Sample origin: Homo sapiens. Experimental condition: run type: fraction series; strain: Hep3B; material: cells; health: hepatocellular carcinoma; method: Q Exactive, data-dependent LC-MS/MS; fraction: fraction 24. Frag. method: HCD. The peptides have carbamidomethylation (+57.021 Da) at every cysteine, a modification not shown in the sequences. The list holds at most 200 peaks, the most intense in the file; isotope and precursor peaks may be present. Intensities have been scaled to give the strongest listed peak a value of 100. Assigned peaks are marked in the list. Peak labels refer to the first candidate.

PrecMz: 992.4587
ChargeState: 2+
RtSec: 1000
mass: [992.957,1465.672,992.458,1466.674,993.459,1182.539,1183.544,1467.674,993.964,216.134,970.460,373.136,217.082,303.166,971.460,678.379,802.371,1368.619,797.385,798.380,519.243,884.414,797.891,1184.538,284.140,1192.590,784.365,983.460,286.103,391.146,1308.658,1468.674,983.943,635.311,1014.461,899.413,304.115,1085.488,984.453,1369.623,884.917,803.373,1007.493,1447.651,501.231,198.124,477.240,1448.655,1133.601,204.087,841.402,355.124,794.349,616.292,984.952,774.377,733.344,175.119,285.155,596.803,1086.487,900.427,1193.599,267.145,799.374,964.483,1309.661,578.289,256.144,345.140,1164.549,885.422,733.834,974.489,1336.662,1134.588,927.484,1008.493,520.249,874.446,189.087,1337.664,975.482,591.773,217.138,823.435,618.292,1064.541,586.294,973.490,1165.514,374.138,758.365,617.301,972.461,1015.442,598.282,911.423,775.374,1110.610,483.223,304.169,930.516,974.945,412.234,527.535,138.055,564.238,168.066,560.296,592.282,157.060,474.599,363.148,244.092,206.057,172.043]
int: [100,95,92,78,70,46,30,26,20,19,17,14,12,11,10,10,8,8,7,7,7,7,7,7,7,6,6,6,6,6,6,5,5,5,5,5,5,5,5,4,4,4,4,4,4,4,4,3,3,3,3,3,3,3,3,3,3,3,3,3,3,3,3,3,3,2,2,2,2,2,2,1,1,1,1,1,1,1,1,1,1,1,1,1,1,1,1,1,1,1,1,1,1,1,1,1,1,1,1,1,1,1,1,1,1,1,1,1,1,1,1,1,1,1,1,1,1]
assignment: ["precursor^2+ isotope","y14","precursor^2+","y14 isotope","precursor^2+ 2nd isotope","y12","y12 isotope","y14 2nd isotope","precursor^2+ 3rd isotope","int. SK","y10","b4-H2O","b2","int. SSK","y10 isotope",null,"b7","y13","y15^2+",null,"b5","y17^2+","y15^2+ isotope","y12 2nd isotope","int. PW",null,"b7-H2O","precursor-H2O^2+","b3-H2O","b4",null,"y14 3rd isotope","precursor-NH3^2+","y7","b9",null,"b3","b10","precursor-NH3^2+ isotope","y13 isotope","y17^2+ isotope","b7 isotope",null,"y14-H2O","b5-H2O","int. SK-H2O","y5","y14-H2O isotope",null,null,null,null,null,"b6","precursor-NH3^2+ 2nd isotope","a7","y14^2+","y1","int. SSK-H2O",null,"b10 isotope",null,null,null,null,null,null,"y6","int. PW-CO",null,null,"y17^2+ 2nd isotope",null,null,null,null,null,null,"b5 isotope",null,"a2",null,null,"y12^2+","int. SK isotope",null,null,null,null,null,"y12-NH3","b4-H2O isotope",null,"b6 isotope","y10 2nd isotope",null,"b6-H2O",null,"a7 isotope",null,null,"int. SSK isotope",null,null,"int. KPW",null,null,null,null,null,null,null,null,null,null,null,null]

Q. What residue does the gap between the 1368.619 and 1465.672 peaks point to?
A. For a gap of 97.053, the match is proline (P), with residue mass 97.053.

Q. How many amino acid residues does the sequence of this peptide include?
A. Number of residues: 19.

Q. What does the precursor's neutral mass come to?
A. 1982.903 Da, obtained as 2 × (m/z − 1.00728).

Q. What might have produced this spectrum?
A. SESSKPWPDATYGTGSASR
Assignment confidence: confident, 99%

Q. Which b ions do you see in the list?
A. b2, b3, b4, b5, b6, b7, b9 and b10.

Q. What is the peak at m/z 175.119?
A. Ion: y1. m/z: 175.119. Corresponds to the last residue (R), charge 1+.

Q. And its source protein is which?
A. Thyroid hormone receptor-associated protein 3 (THRAP3, Q9Y2W1), residues 217 to 235.

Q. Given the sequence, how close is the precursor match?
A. The m/z should be 992.4558 in theory, so the error is +2.9 ppm.